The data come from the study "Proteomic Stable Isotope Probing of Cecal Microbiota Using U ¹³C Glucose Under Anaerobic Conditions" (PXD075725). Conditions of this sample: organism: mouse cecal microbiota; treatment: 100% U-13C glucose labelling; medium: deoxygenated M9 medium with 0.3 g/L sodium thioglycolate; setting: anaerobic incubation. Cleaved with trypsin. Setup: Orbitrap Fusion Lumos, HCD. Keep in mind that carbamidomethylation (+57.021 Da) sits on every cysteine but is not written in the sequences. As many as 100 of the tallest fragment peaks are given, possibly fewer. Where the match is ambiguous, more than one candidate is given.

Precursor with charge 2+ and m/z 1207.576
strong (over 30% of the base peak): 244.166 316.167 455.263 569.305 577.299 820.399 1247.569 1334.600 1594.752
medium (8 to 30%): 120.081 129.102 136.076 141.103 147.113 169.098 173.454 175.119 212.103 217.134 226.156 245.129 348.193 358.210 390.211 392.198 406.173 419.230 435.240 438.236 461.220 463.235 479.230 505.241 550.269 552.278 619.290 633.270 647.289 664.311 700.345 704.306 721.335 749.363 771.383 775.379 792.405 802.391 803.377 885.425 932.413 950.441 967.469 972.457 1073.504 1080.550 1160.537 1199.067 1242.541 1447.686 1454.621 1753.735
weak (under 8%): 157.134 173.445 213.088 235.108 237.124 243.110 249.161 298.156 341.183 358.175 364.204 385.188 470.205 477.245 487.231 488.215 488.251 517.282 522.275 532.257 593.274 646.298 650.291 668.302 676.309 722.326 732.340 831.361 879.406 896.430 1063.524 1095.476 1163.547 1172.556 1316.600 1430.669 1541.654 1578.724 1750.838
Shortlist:
* APFFSNGVFLSSSTSNAMNPNPK (confidence 99%)
Mods: none; Molecular formula: C107H160N28O34S; Share of listed intensity explained: 74%; Cleavages seen: 21 of 22; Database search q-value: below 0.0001; Neutral mass: 2413.137 Da; Residues whose order the peaks leave open: A1-P2
Fragment ions: 147.113 = y1, 244.166 = y2, 358.210 = y3, 455.263 = y4, 569.305 = y5, 700.345 = y6, 771.383 = y7, 885.425 = y8, 972.457 = y9, 1073.504 = y10, 1160.537 = y11, 1247.569 = y12, 1334.600 = y13, 1447.686 = y14, 1594.752 = y15, 1750.838 = y17, 169.098 = b2, 316.167 = b3, 463.235 = b4, 550.269 = b5, 664.311 = b6, 721.335 = b7, 820.399 = b8, 967.469 = b9, 1080.550 = b10, 129.102 = y1-H2O, 226.156 = y2-H2O, 341.183 = y3-NH3, 438.236 = y4-NH3, 552.278 = y5-NH3, 1316.600 = y13-H2O, 1430.669 = y14-NH3, 1163.547 = y22-NH3++, 298.156 = b3-H2O, 532.257 = b5-H2O, 646.298 = b6-H2O, 647.289 = b6-NH3, 704.306 = b7-NH3, 802.391 = b8-H2O, 803.377 = b8-NH3, 950.441 = b9-NH3, 1063.524 = b10-NH3, 141.103 = a2, 435.240 = a4, 522.275 = a5, 792.405 = a8, 1199.067 = p-NH3++, 212.103 = internal NP, 217.134 = internal PF-CO, 235.108 = internal FS, 245.129 = internal PF, 348.193 = internal FLS, 358.175 = internal SNGV, 392.198 = internal PFF, 406.173 = internal FSNG, 479.230 = internal PFFS, 593.274 = internal PFFSN, 650.291 = internal PFFSNG, 120.081 = imm(F)